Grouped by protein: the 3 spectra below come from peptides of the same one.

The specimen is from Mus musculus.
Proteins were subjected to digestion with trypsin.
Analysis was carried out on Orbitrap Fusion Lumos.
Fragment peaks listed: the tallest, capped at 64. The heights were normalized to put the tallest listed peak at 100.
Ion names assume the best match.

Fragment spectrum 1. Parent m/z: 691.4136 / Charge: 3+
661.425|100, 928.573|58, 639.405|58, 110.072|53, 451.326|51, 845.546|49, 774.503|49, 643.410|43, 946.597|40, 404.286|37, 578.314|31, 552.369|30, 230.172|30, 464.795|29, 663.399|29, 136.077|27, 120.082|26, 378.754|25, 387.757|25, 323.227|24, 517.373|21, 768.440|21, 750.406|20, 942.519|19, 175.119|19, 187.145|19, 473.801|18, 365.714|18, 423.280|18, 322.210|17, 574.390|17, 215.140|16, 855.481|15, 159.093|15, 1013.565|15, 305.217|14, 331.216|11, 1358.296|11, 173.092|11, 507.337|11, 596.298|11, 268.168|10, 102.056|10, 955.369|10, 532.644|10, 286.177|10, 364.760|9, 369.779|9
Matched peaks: 102.056 -> imm. E | 173.092 -> internal-AT | 187.145 -> internal-TI-CO | 215.140 -> internal-TI | 268.168 -> internal-IAT-H2O | 286.177 -> internal-IAT | 305.217 -> whole tag | 404.286 -> b(1) | 451.326 -> y(1) | 517.373 -> b(2) | 552.369 -> y(2) | 574.390 -> b(3) | 639.405 -> y(3) | 643.410 -> b(4)-H2O | 661.425 -> b(4) | 768.440 -> y(4) | 774.503 -> b(5) | 845.546 -> b(6) | 855.481 -> y(5) | 928.573 -> b(7)-H2O | 942.519 -> y(6) | 946.597 -> b(7) | 1013.565 -> y(7)
Potential peptides:
1. [+304.2071]-VIGSIATIASSESTK[+304.2071], probability 99%

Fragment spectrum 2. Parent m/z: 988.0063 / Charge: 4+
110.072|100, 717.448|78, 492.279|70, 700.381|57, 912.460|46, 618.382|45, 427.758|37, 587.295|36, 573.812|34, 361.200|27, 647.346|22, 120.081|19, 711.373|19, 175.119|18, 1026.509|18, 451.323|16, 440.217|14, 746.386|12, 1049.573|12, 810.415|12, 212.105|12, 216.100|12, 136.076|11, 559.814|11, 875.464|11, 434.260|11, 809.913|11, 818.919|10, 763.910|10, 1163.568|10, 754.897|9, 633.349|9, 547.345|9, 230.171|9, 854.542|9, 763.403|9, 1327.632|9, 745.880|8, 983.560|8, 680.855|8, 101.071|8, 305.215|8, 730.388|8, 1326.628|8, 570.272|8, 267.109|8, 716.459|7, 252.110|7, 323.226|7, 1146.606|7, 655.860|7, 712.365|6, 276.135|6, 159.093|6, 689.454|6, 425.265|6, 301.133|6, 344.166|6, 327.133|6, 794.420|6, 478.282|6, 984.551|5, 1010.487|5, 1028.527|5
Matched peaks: 101.071 -> imm. Q | 110.072 -> imm. H | 120.081 -> imm. F | 136.076 -> imm. Y | 159.093 -> imm. W | 175.119 -> y(1) | 212.105 -> internal-PN | 216.100 -> internal-QS | 252.110 -> internal-HN | 267.109 -> internal-HE | 276.135 -> internal-FQ | 301.133 -> internal-YH | 305.215 -> whole tag | 327.133 -> internal-NPD | 361.200 -> y(2) | 427.758 -> b(5)++ | 434.260 -> b(1) | 440.217 -> internal-PNLD | 492.279 -> b(6)++ | 547.345 -> b(2) | 570.272 -> y(4)-NH3 | 573.812 -> b(7)++ | 587.295 -> y(4) | 618.382 -> b(3) | 647.346 -> b(8)++ | 689.454 -> a(4) | 700.381 -> y(5) | 711.373 -> b(9)++ | 717.448 -> b(4) | 745.880 -> b(10)-H2O++ | 746.386 -> b(10)-NH3++ | 754.897 -> b(10)++ | 809.913 -> b(11)-H2O++ | 810.415 -> b(11)-NH3++ | 818.919 -> b(11)++ | 875.464 -> b(12)++ | 912.460 -> y(7) | 983.560 -> b(6) | 1026.509 -> y(8) | 1146.606 -> b(7) | 1163.568 -> y(9) | 1326.628 -> y(10) | 1327.632 -> y(10) isotope
Potential peptides:
1. [+304.2071]-EIAVHEYFQSQLLSFSPNLDYHNPDIPEWR, probability 90%

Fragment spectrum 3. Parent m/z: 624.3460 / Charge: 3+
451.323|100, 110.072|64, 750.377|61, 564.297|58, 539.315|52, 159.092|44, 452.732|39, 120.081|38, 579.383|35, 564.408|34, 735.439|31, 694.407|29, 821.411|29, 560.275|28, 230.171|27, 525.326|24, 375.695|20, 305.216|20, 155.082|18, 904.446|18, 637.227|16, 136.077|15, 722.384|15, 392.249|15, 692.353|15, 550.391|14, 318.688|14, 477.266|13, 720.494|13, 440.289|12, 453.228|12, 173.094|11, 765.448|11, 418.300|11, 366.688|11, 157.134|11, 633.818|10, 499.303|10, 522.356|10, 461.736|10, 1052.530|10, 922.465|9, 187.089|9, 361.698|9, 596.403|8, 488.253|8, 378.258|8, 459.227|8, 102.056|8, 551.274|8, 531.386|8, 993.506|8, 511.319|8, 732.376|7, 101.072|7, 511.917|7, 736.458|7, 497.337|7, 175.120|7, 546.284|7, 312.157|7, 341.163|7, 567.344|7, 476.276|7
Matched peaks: 159.092 -> imm. W | 305.216 -> whole tag | 451.323 -> y(1) | 477.266 -> b(2) | 522.356 -> y(2) | 546.284 -> b(3)-H2O | 564.297 -> b(3) | 579.383 -> y(3) | 694.407 -> y(4) | 722.384 -> a(4) | 732.376 -> b(4)-H2O | 750.377 -> b(4) | 765.448 -> y(5) | 821.411 -> b(5) | 904.446 -> b(6)-H2O | 922.465 -> b(6) | 993.506 -> b(7)
Potential peptides:
1. [+304.2071]-GDSWATALADGAK[+304.2071], probability 99%

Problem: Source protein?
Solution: VPS10 domain-containing receptor SorCS3 (Sorcs3, Q8VI51).

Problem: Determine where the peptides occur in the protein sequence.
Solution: GDSWATALADGAK (140-152), EIAVHEYFQSQLLSFSPNLDYHNPDIPEWR (990-1019), VIGSIATIASSESTK (1197-1211).

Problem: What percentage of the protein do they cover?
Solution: The coverage comes to 58 of 1219 residues, or 5%.